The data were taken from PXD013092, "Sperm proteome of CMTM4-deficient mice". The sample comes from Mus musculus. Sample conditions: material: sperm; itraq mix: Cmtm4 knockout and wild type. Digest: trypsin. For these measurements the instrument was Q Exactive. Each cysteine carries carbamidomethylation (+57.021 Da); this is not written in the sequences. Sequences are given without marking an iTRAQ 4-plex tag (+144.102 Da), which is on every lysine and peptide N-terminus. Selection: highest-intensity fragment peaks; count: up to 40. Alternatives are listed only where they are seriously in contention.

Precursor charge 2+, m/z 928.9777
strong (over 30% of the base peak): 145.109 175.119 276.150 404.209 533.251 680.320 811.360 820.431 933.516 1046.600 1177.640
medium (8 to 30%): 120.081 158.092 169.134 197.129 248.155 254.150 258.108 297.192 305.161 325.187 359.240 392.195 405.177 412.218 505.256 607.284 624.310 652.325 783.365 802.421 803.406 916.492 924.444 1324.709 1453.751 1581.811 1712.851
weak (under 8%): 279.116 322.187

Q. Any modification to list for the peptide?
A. No, there is none to report.

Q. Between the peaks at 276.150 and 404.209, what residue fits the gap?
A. Spacing 128.059 -> glutamine (Q), residue mass 128.059.

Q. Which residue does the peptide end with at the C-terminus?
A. Arginine, written R.

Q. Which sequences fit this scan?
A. MQEFMILPVGASSFR (0.99)

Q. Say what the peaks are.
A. y1+ +R (175.119), y2+ +F (322.187), y6+ (624.310), y8+ +PV (820.431), y9+ +L (933.516), y10+ +I (1046.600), y11+ +M (1177.640), y12+ +F (1324.709), y13+ +E (1453.751), y14+ +Q (1581.811), b1+ +M (276.150), b2+ +Q (404.209), b3+ +E (533.251), b4+ +F (680.320), b5+ +M (811.360), b6+ +I (924.444), y1-NH3+ (158.092), y2-NH3+ (305.161), y3-NH3+ (392.195), y6-NH3+ (607.284), y8-H2O+ (802.421), y8-NH3+ (803.406), y9-NH3+ (916.492), a1+ (248.155), a3+ (505.256), a4+ (652.325), a5+ (783.365), PV-CO internal (169.134), PV internal (197.129), PVG internal (254.150), QE internal (258.108), FM internal (279.116), PVGA internal (325.187), QEF internal (405.177), PVGAS internal (412.218), F immonium (120.081), cleaved tag (145.109)